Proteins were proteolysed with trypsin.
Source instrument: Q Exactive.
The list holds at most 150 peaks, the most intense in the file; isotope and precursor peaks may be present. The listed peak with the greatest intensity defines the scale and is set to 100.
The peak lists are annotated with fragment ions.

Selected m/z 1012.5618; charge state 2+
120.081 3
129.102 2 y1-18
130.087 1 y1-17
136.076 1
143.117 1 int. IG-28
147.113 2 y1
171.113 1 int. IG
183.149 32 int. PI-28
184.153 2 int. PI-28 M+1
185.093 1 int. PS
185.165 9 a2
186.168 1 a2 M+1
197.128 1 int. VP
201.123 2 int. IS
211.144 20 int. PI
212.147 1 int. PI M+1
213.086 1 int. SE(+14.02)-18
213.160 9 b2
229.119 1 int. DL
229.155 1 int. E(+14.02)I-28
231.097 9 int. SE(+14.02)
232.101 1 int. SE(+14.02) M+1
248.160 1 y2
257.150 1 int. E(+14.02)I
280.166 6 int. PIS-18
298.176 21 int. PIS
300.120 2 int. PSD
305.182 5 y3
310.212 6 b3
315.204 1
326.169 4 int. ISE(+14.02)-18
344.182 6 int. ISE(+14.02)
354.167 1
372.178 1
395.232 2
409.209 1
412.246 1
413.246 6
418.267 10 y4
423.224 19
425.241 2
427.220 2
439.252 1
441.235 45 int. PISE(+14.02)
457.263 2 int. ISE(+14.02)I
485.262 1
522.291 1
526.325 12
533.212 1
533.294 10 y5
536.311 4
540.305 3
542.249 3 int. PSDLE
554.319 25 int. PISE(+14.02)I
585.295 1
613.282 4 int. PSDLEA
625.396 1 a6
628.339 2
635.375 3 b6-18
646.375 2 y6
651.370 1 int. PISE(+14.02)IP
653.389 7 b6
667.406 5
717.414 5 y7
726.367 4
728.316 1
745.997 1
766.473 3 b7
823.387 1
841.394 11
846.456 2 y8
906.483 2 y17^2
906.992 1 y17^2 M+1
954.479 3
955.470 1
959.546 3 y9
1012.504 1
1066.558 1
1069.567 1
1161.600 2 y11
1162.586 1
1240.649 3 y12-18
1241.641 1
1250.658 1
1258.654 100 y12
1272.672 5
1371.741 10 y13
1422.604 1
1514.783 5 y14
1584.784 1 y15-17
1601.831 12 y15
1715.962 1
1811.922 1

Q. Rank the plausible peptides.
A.
1) IVPISE(+14.02)IPSDLEAIDIGTK - probable

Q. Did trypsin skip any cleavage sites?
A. No.